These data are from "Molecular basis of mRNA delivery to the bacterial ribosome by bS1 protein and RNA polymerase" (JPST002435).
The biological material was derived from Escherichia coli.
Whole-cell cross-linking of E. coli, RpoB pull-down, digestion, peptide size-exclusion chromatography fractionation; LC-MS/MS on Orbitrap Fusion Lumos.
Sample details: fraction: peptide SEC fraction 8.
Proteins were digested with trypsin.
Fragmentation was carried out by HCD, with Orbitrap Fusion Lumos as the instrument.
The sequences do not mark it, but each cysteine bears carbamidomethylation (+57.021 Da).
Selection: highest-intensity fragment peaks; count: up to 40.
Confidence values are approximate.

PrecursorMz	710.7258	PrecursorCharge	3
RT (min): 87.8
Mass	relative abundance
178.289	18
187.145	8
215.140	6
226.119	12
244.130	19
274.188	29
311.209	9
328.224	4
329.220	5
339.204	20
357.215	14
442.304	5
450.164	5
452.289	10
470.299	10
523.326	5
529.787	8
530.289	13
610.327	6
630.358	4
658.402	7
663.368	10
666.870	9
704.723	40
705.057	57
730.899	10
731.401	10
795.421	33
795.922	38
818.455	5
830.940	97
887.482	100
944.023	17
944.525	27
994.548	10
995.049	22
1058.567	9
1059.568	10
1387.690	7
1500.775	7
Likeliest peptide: AATILAEQLEAFVDLRDVR
Estimated probability: 99%
Alternatives: -
Mods: none
Intensity explained: 87%
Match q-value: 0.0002
Taxon: Escherichia coli
Order not fixed by the main ion series: E10-D14, L15-D17, V18-R19
Assignments: int TI-CO = 187.145, int TI = 215.140, b3-H2O = 226.119, b3 = 244.130, y2 = 274.188, int TIL = 328.224, a4 = 329.220, b4-H2O = 339.204, b4 = 357.215, a5 = 442.304, b5-H2O = 452.289, b5 = 470.299, b6-H2O = 523.326, y10++ = 610.327, y5 = 658.402, y17+++ = 663.368, y11++ = 666.870, prec-H2O+++ = 704.723, prec-NH3+++ = 705.057, y12++ = 730.899, y12++ isotope = 731.401, y13++ = 795.421, y13++ isotope = 795.922, y14++ = 830.940, y15++ = 887.482, y16++ = 944.023, y16++ isotope = 944.525, y17++ = 994.548, y17++ isotope = 995.049